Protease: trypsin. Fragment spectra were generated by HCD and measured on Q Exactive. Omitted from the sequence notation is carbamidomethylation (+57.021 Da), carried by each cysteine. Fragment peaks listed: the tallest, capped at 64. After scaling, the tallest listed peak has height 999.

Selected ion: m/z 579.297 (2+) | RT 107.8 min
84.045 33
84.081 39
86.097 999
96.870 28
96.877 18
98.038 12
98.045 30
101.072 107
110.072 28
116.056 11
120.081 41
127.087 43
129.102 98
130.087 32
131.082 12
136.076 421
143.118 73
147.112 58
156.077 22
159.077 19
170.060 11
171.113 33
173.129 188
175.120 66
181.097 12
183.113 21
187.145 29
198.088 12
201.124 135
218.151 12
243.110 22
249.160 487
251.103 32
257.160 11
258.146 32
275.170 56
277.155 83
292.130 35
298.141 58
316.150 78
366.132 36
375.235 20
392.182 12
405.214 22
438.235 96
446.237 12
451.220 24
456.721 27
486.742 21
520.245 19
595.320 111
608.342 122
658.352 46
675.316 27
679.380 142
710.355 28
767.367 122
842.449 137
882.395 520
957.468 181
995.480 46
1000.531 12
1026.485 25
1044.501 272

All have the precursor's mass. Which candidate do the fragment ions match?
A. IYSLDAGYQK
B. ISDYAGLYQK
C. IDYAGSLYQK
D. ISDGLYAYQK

B; ISDYAGLYQK.

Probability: 0.99
Explained peaks: immonium Q-NH3 = 84.05; immonium K-NH3 = 84.08; immonium L/I = 86.10; immonium Q = 101.07; y1-H2O = 129.10; y1-NH3 = 130.09; immonium Y = 136.08; GL-CO internal = 143.12; y1 = 147.11; GL internal = 171.11; a2 = 173.13; b2-H2O = 183.11; b2 = 201.12; LY-CO internal = 249.16; y2-H2O = 257.16; y2-NH3 = 258.15; y2 = 275.17; LY internal = 277.16; YQ internal = 292.13; b3-H2O = 298.14; b3 = 316.15; SDY internal = 366.13; LYQ internal = 405.21; y3 = 438.24; y5 = 608.34; y6 = 679.38; y7 = 842.45; y8 = 957.47; y9-H2O = 1026.49; y9 = 1044.50